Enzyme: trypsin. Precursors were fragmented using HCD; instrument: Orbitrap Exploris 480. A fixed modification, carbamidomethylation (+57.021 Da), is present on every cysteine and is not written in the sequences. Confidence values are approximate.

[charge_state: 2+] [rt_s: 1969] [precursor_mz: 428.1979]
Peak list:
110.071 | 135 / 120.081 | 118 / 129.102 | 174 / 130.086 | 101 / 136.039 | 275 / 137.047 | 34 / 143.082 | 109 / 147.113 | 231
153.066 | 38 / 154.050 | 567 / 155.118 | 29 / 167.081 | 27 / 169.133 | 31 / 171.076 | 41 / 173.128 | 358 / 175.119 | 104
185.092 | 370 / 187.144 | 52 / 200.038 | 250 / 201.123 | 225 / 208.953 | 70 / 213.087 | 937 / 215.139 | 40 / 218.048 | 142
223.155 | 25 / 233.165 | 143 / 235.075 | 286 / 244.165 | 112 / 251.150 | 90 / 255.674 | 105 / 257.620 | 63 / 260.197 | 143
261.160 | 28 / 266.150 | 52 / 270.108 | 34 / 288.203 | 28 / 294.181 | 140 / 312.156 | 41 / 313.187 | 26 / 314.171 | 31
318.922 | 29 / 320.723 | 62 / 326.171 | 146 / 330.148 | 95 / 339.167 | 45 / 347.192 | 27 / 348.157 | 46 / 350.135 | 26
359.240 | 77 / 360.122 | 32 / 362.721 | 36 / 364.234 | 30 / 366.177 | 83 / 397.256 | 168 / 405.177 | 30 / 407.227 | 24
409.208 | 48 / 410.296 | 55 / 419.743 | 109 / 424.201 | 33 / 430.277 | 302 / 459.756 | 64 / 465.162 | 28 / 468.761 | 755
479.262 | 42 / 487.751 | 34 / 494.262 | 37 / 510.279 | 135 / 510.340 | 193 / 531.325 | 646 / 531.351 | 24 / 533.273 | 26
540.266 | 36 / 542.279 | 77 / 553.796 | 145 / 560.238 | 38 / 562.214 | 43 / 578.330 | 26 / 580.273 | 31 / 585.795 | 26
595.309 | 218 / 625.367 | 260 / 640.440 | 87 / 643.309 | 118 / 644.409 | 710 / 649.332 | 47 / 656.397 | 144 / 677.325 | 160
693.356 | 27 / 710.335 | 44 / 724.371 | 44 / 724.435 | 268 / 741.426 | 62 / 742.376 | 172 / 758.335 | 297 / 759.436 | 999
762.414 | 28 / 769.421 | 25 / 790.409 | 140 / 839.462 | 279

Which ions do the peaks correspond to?
m/z 147.113: y1
m/z 294.181: y2
m/z 643.309: y5
m/z 758.335: y6
m/z 213.087: b2
m/z 270.108: b3
m/z 562.214: b5
m/z 129.102: y1-H2O
m/z 130.086: y1-NH3
m/z 185.092: a2
m/z 120.081: F immonium

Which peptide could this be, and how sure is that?
* PDGYEFK (0.90)

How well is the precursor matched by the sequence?
We calculate m/z 428.1978, so the error is +0.2 ppm.